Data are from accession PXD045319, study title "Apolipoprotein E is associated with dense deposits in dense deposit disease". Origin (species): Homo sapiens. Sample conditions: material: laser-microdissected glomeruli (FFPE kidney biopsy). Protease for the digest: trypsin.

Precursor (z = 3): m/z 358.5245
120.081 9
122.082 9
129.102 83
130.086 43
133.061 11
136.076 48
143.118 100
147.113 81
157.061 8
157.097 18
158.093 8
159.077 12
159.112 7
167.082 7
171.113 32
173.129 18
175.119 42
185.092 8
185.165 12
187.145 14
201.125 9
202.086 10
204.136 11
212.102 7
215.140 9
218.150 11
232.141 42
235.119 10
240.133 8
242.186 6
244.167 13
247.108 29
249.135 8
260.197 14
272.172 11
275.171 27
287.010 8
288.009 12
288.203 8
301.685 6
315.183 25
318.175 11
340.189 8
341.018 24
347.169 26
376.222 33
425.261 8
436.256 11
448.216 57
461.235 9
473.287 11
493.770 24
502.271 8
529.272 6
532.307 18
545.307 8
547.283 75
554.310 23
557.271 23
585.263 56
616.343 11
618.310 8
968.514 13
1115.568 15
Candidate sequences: {"SDRPELTGAK": "99%"}
Formula: C44H76N14O17; Calculated monoisotopic mass: 1072.5513 Da; Mass error: +0.4 ppm; Intensity explained: 31%; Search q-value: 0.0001; Order taken from the database: R3-E5
Ions assigned:
129.102,y1-18
147.113,y1
585.263,b5
130.086,y1-17
376.222,y4
275.171,y3
493.770,y9^2+
557.271,a5
968.514,y9-18
436.256,y8^2+
218.150,y2
201.125,y2-17
340.189,PEL internal